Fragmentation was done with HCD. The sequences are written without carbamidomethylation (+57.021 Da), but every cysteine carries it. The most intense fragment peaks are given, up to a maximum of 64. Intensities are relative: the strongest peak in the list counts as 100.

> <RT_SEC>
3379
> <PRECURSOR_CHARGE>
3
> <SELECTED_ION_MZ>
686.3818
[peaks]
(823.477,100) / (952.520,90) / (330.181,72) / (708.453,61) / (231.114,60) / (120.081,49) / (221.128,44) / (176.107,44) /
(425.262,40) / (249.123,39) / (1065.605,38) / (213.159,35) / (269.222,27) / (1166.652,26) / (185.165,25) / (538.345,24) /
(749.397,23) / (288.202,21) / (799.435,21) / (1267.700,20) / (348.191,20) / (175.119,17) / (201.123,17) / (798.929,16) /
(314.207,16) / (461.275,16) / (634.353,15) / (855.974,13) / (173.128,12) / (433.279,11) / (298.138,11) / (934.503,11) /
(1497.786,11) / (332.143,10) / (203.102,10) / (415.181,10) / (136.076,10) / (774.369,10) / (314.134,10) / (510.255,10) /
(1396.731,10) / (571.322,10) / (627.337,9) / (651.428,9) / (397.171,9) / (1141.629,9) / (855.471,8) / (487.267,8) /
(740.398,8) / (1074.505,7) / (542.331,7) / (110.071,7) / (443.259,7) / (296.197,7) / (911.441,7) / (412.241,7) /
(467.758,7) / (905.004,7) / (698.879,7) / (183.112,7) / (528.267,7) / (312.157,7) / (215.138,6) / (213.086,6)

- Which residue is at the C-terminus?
  Arginine (R).

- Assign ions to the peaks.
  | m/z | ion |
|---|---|
| 110.071 | imm. H |
| 120.081 | imm. F |
| 173.128 | int. TV-CO |
| 175.119 | y1 |
| 183.112 | int. TV-H2O |
| 185.165 | int. VL-CO |
| 201.123 | int. TV |
| 203.102 | int. TT |
| 213.159 | int. VL |
| 215.138 | int. TL |
| 221.128 | a2 |
| 231.114 | b2-H2O |
| 249.123 | b2 |
| 288.202 | y2 |
| 296.197 | int. TVL-H2O |
| 314.134 | int. TET-H2O |
| 314.207 | int. TVL |
| 330.181 | b3-H2O |
| 332.143 | int. TET |
| 348.191 | b3 |
| 412.241 | y7++ |
| 415.181 | int. LEN(+0.98)G |
| 425.262 | y3 |
| 433.279 | a4 |
| 461.275 | b4 |
| 467.758 | y8-H2O++ |
| 538.345 | y4 |
| 542.331 | b5-H2O |
| 634.353 | y11++ |
| 651.428 | y5 |
| 698.879 | y12++ |
| 708.453 | y6 |
| 740.398 | y13-H2O++ |
| 749.397 | y13++ |
| 798.929 | y14++ |
| 799.435 | y14++ M+1 |
| 823.477 | y7 |
| 855.471 | y15++ |
| 855.974 | y15++ M+1 |
| 905.004 | y16++ |
| 934.503 | y8-H2O |
| 952.520 | y8 |
| 1065.605 | y9 |
| 1166.652 | y10 |
| 1267.700 | y11 |
| 1396.731 | y12 |
| 1497.786 | y13 |

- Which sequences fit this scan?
  FTVLVTETTLEN(+0.98)GLIHLR (99%)

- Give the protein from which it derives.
  DNA polymerase subunit gamma-2 (POLG2, Q9UHN1), residues 439 to 456.

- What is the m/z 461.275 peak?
  What appears at m/z 461.275 is b4, namely the first 4 residues (FTVL), charge 1+.